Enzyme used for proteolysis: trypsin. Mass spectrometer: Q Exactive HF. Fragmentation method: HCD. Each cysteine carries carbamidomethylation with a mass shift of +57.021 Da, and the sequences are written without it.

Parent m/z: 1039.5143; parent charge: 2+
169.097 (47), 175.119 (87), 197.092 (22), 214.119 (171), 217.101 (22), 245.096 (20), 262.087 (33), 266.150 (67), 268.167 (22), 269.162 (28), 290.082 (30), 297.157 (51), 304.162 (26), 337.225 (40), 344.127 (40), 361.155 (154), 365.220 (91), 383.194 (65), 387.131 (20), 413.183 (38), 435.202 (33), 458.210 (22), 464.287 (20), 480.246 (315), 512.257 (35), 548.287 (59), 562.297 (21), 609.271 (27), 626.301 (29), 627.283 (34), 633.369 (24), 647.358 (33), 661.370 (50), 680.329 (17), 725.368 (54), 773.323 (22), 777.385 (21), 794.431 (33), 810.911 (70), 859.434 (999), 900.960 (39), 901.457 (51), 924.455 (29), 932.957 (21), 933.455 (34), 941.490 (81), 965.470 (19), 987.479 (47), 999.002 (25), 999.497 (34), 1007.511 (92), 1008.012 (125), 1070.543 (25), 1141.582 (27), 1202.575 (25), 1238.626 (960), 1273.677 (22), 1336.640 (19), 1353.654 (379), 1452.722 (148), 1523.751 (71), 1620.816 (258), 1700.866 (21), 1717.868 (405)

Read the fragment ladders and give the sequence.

At charge 2+, a precursor m/z of 1039.5143 gives a neutral mass of 2077.014 Da.

The y ions, taken from the C-terminus, build up from water plus a proton (19.018):
y1 175.119: +156.101 = R
y2 304.162: +129.043 = E
y3 435.202: +131.040 = M
y4 548.287: +113.085 = L/I
y5 647.358: +99.071 = V
y6 794.431: +147.073 = F
y7 941.490: +147.059 = F
y8 1070.543: +129.053 = E
y9 1141.582: +71.039 = A
y10 1238.626: +97.044 = P
y11 1353.654: +115.028 = D
y12 1452.722: +99.068 = V
y13 1523.751: +71.029 = A
y14 1620.816: +97.065 = P
y15 1717.868: +97.052 = P
The gap from the last y ion to the whole peptide (MH+) is 360.15, which corresponds to residues not identified by this step

The b-ion series, read from the N-terminus, with a start of 1.007 (one proton):
b2 214.119: +213.112 = tentatively G + R, or N + V, order unknown
b3 361.155: +147.036 = M(+15.99)
b4 458.210: +97.055 = P
b6 626.301: +168.091 = tentatively A + P, order unknown
b7 725.368: +99.067 = V

Reading, N- to C-terminus: [213.112 Da]M(+15.99)PPAVDPAEFFVLMER (unresolved stretches are given as masses). Mass does not tell L from I, so L stands for either.

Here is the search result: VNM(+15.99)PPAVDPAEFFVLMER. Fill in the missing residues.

213.112 = VN (calculated 213.111)
The peptide's calculated mass is 2077.001 Da.

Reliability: 99%
What each peak is: 859.434 y15²⁺, 1238.626 y10, 1717.868 y15, 1353.654 y11, 480.246 int PPAVD, 1620.816 y14, 214.119 b2, 361.155 b3, 1452.722 y12, 1008.012 p-CH4SO²⁺ 13C, 1007.511 p-CH4SO²⁺, 365.220 int PPAV, 175.119 y1, 941.490 y7, 1523.751 y13, 810.911 y14²⁺, 266.150 int PPA, 383.194 int PAVD, 548.287 y4, 725.368 b7, 297.157 b3-CH4SO, 901.457 y16-CH4SO²⁺ 13C, 661.370 b7-CH4SO, 169.097 int PA, 344.127 b3-NH3, 900.960 y16-CH4SO²⁺, 933.455 y16²⁺ 13C, 794.431 y6, 262.087 int NM(+15.99), 647.358 y5, 435.202 y3, 626.301 b6, 609.271 b6-NH3, 1141.582 y9, 304.162 y2, 1070.543 y8, 268.167 int PAV, 217.101 int M(+15.99)P-CO, 458.210 b4, 197.092 b2-NH3, 932.957 y16²⁺, 562.297 b6-CH4SO, 245.096 int M(+15.99)P, 1336.640 y11-NH3